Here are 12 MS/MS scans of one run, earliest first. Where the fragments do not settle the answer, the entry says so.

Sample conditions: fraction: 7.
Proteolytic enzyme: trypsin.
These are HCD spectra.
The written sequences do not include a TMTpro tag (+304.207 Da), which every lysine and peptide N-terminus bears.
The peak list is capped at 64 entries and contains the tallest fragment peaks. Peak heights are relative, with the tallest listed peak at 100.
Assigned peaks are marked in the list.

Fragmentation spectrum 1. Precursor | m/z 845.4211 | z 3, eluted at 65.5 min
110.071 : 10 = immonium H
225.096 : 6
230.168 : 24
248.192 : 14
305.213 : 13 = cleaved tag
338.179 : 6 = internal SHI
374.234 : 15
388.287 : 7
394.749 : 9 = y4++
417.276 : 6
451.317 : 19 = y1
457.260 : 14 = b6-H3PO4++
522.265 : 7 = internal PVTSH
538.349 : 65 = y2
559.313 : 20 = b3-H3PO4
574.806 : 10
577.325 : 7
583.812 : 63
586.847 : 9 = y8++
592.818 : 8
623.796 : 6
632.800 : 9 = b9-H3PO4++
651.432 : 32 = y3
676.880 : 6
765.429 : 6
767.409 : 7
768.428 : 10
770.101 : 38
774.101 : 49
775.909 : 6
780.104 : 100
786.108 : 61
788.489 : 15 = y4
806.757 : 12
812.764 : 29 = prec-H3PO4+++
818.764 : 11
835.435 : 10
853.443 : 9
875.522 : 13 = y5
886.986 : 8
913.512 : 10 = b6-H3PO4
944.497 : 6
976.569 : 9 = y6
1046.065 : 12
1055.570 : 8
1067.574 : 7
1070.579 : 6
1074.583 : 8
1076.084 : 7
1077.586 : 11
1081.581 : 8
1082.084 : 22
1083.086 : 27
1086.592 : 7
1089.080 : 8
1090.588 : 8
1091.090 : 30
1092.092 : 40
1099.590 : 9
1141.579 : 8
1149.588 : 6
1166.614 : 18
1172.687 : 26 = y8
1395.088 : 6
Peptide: S(+79.97)ANPTRPSS(+79.97)PVTSHISK (leaning, 80%) or S(+79.97)ANPTRPS(+79.97)SPVTSHISK (doubtful, 15%)
The doubt is over which residue is modified.

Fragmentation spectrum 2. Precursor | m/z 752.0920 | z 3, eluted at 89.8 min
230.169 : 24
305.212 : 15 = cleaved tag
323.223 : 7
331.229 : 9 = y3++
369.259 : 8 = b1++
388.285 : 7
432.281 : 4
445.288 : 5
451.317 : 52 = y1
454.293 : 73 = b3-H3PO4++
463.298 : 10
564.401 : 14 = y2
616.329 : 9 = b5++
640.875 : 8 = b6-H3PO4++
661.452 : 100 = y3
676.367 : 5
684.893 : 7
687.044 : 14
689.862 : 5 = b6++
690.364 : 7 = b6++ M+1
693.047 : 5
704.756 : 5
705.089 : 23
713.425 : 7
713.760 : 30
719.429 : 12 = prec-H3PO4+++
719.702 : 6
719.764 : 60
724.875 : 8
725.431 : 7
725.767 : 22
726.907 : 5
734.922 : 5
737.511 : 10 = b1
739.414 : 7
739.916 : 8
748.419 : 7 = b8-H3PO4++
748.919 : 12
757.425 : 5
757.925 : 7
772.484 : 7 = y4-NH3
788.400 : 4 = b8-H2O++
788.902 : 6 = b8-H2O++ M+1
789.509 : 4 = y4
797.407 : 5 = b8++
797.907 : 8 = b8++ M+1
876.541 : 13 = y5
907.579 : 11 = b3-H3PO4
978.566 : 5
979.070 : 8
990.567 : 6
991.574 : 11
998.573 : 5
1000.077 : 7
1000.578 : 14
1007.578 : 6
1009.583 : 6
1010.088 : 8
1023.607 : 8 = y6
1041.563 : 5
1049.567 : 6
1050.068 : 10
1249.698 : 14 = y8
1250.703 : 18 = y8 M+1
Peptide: KTS(+79.97)PEFSQPLK (confident, 98%)
Mods: phosphorylation on S3
Calculated monoisotopic mass: 2253.2592 Da
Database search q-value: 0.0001

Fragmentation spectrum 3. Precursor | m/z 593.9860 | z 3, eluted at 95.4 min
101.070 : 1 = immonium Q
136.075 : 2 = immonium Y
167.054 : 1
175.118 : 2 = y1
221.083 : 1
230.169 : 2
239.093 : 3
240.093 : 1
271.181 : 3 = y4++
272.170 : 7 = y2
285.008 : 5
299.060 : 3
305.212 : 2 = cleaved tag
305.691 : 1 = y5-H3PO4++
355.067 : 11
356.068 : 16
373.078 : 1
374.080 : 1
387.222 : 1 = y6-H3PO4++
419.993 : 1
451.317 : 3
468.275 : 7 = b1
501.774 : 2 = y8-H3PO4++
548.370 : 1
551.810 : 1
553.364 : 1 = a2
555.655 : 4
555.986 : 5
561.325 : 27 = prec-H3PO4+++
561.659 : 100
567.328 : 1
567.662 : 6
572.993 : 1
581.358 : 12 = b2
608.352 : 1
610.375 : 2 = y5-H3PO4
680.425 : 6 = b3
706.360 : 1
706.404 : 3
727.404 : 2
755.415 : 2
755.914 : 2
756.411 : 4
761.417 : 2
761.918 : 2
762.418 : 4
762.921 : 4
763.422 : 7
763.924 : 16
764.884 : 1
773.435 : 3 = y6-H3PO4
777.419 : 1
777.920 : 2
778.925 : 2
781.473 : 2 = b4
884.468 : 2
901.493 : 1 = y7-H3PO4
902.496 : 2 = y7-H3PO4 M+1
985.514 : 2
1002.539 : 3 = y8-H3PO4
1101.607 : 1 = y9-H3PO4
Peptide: YIVTQYS(+79.97)LRPR (confident, 99%)
Mods: phosphorylation on S7
Calculated monoisotopic mass: 1778.9405 Da

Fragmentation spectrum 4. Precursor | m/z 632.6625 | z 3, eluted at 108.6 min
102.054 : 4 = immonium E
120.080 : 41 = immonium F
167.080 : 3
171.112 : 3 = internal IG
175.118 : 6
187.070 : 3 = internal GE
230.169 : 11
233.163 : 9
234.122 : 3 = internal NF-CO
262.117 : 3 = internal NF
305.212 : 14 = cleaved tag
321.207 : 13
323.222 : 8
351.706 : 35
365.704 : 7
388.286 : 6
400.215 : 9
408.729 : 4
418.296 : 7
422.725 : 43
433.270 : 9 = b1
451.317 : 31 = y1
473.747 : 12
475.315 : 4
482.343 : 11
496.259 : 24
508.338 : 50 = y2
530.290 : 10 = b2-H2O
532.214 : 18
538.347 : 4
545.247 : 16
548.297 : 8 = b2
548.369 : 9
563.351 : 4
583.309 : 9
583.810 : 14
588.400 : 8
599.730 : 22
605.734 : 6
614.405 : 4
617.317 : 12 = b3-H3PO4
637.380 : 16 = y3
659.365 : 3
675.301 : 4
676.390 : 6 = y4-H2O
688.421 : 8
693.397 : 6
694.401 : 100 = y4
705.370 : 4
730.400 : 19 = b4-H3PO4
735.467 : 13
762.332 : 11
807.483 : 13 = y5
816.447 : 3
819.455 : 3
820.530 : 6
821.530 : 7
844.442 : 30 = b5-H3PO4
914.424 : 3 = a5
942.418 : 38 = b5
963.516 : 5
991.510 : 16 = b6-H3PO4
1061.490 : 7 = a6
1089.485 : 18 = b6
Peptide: QDS(+79.97)LNFIGEGK (confident, 99%)
Mods: phosphorylation on S3
Calculated monoisotopic mass: 1894.9687 Da
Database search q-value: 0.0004

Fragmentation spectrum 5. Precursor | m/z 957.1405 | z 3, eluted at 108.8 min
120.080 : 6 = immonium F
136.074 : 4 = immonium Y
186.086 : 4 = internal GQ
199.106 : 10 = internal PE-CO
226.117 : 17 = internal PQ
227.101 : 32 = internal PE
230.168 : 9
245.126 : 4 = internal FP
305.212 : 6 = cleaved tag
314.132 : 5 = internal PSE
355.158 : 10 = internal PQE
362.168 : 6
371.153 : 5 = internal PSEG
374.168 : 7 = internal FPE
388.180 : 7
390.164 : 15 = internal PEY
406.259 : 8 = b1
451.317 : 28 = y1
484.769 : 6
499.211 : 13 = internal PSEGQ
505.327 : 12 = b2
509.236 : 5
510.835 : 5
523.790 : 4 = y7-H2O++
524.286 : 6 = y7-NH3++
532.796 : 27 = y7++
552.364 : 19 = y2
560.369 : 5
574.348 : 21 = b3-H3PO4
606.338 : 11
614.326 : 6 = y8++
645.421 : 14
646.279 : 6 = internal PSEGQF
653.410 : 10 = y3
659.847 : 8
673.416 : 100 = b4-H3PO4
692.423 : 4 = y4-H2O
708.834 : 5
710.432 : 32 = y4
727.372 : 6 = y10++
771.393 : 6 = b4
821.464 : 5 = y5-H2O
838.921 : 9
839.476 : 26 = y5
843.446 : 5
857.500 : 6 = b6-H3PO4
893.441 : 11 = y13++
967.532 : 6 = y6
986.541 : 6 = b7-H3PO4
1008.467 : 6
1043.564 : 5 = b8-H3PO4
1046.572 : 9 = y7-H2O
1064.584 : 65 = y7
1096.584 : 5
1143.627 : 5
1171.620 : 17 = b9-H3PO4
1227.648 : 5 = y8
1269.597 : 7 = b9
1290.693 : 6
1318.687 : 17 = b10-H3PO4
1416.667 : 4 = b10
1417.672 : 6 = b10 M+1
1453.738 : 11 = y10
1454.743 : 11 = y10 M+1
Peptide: TVS(+79.97)VPSEGQFPEYPQEGTTK (confident, 98%)
Mods: phosphorylation on S3
Calculated monoisotopic mass: 2868.4080 Da

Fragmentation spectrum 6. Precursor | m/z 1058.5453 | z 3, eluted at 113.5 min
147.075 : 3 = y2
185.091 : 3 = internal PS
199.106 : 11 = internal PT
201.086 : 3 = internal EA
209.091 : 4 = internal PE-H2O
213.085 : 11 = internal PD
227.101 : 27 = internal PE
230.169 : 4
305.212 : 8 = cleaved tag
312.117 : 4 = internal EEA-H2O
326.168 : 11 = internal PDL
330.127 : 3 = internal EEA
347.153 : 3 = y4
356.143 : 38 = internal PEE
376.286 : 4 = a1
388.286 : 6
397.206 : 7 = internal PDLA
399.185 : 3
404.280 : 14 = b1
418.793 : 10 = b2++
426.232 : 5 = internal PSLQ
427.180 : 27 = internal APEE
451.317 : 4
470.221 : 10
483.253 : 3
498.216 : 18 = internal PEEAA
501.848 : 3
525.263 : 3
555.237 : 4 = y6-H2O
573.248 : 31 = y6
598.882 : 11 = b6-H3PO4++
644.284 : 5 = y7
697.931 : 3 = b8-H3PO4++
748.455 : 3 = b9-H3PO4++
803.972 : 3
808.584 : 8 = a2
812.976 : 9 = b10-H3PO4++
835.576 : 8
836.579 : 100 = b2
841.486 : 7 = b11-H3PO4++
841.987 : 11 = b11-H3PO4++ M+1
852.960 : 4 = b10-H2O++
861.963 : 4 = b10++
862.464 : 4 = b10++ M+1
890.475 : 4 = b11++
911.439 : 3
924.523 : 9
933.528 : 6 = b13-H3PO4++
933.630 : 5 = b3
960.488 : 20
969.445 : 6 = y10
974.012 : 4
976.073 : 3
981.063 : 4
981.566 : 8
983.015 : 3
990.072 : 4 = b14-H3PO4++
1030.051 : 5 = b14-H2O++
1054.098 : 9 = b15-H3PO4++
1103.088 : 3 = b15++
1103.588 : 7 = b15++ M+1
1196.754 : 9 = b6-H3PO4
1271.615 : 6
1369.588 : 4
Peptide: VKPPPS(+79.97)PTTEGPSLQPDLAPEEAAG (confident, 98%)
Mods: phosphorylation on S6
Calculated monoisotopic mass: 3172.6190 Da

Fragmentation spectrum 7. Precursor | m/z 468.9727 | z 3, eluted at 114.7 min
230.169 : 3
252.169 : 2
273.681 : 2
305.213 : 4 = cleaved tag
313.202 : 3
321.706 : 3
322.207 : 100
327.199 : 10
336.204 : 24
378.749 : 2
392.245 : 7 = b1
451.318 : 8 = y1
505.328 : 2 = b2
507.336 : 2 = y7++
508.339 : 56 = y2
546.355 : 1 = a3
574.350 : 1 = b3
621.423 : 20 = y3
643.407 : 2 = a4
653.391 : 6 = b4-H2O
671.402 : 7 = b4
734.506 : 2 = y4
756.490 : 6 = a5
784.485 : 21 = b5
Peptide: SLS(-18.01)PIIGK (fairly confident, 90%)
Mods: dehydration on S3
Calculated monoisotopic mass: 1403.8997 Da
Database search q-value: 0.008

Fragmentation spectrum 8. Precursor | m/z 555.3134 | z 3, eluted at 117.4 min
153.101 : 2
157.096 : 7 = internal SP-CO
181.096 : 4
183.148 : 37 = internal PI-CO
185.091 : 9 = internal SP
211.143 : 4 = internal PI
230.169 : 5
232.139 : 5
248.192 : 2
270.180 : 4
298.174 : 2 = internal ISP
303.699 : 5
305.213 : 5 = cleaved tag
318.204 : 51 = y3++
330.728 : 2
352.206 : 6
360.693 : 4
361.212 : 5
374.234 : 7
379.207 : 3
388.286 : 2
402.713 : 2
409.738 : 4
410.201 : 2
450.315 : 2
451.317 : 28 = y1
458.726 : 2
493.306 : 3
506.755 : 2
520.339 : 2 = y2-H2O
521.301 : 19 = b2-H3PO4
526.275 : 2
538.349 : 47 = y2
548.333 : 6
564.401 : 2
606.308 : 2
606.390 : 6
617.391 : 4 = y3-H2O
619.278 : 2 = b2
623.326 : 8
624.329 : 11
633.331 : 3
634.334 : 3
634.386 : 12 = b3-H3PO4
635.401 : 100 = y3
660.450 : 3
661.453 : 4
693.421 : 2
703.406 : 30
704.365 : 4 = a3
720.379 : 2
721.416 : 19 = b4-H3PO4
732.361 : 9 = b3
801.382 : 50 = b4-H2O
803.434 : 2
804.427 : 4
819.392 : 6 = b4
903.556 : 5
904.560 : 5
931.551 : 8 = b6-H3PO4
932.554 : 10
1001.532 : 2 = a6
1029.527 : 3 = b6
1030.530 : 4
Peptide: S(+79.97)FISPIPSK (confident, 98%)
Mods: phosphorylation on S1
Calculated monoisotopic mass: 1662.9243 Da
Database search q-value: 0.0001

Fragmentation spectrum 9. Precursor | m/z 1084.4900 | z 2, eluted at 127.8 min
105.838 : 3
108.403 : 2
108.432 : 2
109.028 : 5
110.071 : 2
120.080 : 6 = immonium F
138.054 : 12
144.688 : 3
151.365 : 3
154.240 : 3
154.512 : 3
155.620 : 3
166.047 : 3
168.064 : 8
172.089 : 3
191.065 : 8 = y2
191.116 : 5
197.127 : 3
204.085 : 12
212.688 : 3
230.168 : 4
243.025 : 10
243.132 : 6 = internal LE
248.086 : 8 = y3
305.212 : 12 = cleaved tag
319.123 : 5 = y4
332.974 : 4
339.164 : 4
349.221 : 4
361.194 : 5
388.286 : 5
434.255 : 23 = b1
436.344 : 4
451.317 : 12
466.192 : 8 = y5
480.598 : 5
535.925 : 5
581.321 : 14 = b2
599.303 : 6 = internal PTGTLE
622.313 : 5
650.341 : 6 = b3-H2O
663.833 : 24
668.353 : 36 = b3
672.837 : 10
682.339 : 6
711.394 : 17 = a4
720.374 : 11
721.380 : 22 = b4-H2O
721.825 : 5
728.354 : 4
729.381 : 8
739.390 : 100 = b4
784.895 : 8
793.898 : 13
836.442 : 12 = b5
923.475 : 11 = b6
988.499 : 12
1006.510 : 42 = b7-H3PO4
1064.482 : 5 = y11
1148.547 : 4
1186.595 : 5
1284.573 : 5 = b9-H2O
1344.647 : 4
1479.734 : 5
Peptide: EFSAPST(+79.97)PTGTLEFAGGD (fairly confident, 95%)
Mods: phosphorylation on T7
Calculated monoisotopic mass: 2166.9683 Da
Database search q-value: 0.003

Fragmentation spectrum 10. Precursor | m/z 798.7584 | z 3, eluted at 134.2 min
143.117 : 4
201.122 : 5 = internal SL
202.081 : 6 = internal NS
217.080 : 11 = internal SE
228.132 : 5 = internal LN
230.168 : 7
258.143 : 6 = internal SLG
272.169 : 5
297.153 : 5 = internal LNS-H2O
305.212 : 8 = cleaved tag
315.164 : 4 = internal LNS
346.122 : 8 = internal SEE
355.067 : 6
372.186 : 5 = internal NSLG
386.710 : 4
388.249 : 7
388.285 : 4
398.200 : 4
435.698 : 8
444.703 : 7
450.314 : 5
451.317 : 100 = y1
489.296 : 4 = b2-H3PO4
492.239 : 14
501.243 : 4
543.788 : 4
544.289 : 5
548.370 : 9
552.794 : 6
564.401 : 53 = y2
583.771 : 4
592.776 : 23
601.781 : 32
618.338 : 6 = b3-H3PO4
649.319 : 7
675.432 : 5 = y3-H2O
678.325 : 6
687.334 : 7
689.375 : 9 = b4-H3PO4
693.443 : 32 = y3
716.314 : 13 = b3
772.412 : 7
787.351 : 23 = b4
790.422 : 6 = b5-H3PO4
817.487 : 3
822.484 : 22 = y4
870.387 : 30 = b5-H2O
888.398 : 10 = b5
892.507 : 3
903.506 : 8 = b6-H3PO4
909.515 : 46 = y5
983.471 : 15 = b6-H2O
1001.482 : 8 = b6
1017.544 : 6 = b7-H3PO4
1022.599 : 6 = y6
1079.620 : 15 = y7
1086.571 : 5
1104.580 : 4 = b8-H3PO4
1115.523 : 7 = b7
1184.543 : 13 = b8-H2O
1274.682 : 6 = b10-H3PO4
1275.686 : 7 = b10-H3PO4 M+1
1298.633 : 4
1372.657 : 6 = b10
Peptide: T(+79.97)TEATLNSLGISEELK (leaning, 80%) or TT(+79.97)EATLNSLGISEELK (doubtful, 20%)
The doubt is over which residue is modified.

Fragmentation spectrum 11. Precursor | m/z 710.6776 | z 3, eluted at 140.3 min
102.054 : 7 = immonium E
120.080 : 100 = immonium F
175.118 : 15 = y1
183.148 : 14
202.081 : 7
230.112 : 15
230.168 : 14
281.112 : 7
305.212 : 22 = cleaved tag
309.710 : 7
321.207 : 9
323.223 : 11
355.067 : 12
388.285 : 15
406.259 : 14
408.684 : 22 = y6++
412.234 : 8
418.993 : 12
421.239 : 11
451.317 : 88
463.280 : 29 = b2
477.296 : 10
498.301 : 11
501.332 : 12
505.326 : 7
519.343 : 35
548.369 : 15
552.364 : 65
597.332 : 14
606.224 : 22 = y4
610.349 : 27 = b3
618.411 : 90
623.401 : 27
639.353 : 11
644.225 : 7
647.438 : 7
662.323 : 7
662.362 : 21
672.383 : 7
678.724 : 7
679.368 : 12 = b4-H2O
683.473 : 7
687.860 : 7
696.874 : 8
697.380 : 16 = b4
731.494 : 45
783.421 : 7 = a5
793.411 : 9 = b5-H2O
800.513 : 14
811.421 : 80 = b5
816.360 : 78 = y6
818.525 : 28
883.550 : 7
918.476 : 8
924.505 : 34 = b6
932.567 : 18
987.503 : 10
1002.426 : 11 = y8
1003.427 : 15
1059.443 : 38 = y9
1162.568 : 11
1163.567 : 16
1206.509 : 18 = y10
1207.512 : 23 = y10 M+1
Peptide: SAFSNLFGGEPLSY(+79.97)TR (confident, 99%)
Mods: phosphorylation on Y14
Calculated monoisotopic mass: 2129.0155 Da

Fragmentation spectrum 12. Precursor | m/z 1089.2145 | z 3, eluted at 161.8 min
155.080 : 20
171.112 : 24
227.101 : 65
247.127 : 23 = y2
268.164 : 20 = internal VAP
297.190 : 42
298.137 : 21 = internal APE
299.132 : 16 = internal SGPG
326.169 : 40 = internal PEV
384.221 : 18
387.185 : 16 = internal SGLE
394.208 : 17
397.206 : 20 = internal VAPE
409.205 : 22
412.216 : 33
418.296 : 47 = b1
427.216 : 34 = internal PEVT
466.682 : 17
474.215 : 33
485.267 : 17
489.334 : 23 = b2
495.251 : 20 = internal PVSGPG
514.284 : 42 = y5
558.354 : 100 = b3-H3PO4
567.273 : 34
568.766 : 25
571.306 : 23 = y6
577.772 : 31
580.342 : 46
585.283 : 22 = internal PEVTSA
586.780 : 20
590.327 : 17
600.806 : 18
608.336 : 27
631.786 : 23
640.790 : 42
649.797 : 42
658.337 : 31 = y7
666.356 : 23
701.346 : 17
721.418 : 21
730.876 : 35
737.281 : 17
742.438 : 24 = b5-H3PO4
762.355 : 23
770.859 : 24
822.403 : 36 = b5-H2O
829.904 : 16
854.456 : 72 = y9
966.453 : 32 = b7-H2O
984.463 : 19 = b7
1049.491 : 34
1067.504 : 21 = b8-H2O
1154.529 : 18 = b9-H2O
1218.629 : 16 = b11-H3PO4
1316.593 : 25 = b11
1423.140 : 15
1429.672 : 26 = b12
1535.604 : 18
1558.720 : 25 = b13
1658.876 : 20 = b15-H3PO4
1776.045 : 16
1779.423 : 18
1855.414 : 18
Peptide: LAS(+79.97)PSGSTSSGLEVVAPEVTSAPVSGPGILD (fairly confident, 90%)
Mods: phosphorylation on S3
Calculated monoisotopic mass: 3264.6339 Da
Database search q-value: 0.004